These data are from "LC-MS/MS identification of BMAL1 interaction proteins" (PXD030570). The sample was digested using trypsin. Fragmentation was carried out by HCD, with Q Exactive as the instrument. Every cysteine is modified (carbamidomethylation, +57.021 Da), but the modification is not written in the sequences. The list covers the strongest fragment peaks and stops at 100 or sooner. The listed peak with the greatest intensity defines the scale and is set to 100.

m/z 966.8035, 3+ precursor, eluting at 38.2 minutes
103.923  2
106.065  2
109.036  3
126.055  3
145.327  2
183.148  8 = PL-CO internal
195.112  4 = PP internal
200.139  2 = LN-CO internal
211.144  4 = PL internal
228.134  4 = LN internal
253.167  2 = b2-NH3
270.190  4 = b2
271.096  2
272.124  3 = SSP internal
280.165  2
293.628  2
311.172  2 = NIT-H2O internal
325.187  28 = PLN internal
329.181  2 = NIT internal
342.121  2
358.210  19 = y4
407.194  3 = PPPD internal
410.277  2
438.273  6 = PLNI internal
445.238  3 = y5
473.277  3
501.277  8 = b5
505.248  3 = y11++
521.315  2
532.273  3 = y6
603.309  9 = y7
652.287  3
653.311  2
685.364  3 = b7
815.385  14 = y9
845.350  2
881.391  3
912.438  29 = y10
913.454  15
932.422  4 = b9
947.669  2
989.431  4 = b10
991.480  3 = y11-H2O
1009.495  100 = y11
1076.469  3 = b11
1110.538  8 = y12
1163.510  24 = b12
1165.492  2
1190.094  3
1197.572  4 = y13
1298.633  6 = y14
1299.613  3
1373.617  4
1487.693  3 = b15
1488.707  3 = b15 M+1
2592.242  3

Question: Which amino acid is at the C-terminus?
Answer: Lysine (K).

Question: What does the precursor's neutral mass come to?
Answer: Subtract 1.00728 from the m/z and multiply the result by 3: 2897.389 Da.

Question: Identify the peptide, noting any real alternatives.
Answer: {"IRGSSPSSCGSSPLNITSTPPPDASSPGGK": "99%"}

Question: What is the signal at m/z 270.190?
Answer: mz=270.190; ion=b2; description=the first 2 residues (IR), charge 1+

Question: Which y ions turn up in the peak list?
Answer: y4, y5, y6, y7, y9, y10, y11, y12, y13 and y14.

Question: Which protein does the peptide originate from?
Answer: Basic helix-loop-helix ARNT-like protein 1 (BMAL1, O00327), residues 509 to 538.

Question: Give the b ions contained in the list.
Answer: b2, b5, b7, b9, b10, b11, b12 and b15.